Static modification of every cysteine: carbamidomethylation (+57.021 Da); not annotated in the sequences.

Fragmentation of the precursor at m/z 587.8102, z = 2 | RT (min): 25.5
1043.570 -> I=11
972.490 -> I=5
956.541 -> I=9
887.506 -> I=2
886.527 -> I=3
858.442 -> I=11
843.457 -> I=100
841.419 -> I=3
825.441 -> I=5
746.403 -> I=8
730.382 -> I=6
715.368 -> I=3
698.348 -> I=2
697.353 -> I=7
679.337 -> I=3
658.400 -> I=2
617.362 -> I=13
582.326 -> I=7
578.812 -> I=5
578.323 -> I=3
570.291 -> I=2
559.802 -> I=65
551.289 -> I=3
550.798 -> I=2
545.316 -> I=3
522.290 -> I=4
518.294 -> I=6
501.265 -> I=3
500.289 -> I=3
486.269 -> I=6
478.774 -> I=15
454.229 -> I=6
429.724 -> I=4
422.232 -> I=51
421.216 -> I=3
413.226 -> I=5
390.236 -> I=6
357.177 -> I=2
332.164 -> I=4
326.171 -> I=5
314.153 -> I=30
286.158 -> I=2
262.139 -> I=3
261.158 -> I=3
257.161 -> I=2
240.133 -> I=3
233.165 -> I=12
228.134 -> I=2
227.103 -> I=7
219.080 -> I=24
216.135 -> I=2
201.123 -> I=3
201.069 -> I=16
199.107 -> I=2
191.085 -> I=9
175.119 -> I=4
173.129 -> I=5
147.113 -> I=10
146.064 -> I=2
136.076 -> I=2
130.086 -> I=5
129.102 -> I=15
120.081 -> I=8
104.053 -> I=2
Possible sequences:
1. MSLPEVQKDK - 0.99
Calculated monoisotopic mass: 1173.6064 Da
Measured neutral mass: 1173.606 Da
Residues whose order the peaks leave open: none
Peak annotations: 843.457 [y7]; 422.232 [y7^2+]; 314.153 [b3-H2O]; 219.080 [b2]; 201.069 [b2-H2O]; 129.102 [y1-H2O]; 478.774 [y8^2+]; 617.362 [y5]; 1043.570 [y9]; 147.113 [y1]; 191.085 [a2]; 956.541 [y8]; 746.403 [y6]; 582.326 [internal PEVQK]; 227.103 [internal PE]; 697.353 [internal PEVQKD]; 518.294 [y4]; 454.229 [internal PEVQ]; 390.236 [y3]; 825.441 [y7-H2O]; 326.171 [internal PEV]; 173.129 [internal SL-CO]; 130.086 [y1-NH3]; 413.226 [y7-H2O^2+]; 332.164 [b3]; 522.290 [y9^2+]; 201.123 [internal SL]; 262.139 [y2]; 501.265 [y4-NH3]; 257.161 [internal QK]; 199.107 [internal PE-CO]; 228.134 [internal VQ]; 357.177 [internal EVQ]; 104.053 [Imm-M]

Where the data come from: Sample details: run type: standard. Fragmentation mode: HCD. No biological sample was used; the peptides were synthesised.